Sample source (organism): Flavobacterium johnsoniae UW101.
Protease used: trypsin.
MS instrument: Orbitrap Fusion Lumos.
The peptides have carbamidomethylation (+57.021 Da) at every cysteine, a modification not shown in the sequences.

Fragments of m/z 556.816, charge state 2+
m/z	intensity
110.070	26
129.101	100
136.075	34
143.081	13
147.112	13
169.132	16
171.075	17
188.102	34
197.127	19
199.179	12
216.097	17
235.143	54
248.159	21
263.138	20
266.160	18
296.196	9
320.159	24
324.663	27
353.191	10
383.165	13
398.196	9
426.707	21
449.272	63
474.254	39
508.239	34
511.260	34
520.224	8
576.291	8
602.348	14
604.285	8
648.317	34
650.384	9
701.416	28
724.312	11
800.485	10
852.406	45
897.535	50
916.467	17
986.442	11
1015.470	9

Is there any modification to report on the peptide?
No, none to report.

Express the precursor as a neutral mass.
Computed: 1111.617 Da. Method: (m/z − 1.00728) × 2.

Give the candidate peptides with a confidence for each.
NTPVVKPETK
Chance of being right: 0.99

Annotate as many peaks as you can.
129.10 y1-H2O+
147.11 y1+
188.10 a2+
216.10 b2+
248.16 y2+
296.20 PVV internal
449.27 y8++
474.25 y4+
602.35 y5+
650.38 PVVKPE internal
701.42 y6+
800.49 y7+
897.54 y8+

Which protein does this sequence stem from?
Outer membrane transport energization protein TonB (Fjoh_0458, A5FMS5), residues 116 to 125.

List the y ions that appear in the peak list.
y1, y2, y4, y5, y6, y7 and y8.